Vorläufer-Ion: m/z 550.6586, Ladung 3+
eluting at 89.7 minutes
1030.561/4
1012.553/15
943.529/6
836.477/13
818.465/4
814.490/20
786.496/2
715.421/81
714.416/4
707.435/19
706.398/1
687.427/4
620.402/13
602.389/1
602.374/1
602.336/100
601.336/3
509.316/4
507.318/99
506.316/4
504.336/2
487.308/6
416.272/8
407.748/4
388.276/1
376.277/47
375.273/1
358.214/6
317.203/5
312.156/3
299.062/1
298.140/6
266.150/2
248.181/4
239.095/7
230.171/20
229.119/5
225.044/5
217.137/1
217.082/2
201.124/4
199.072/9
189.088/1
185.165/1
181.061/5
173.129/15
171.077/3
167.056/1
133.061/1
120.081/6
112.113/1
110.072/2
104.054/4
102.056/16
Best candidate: [TMT6plex]-SVADLVESIMK[TMT6plex] (confidence 99%)
Modifications: a TMT 6/10/11-plex tag on the N-terminus and a TMT 6/10/11-plex tag on K11 | Chemical formula: C67[13C]8H130N14[15N]2O22S | Calculated mass: 1648.9475 Da | Share of listed intensity explained: 87% | Cleavages seen: 10 of 10 | Taxon: Oreochromis niloticus | Neutral mass: 1648.954 Da | Specificity: one end was not made by the enzyme | Order not fixed by the main ion series: none
Fragment ions: 102.056 -> Imm-E, 104.054 -> Imm-M, 173.129 -> int SI-CO, 189.088 -> int ES-CO, 199.072 -> int ES-H2O, 201.124 -> int SI, 217.082 -> int ES, 229.119 -> int DL, 230.171 -> cleaved tag, 317.203 -> b_1, 376.277 -> y_1, 388.276 -> a_2, 416.272 -> b_2, 487.308 -> b_3, 507.318 -> y_2, 602.336 -> b_4, 602.389 -> y_3-H2O, 620.402 -> y_3, 687.427 -> a_5, 707.435 -> y_4, 715.421 -> b_5, 786.496 -> a_6, 814.490 -> b_6, 818.465 -> y_5-H2O, 836.477 -> y_5, 943.529 -> b_7, 1012.553 -> b_8-H2O, 1030.561 -> b_8

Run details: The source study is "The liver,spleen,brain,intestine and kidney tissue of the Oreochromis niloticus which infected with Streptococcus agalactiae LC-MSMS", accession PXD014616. The origin of the sample is Oreochromis niloticus niloticus. Recorded for this sample: fraction: 5. The digesting enzyme was trypsin. MS2 spectra: HCD, acquired on Q Exactive.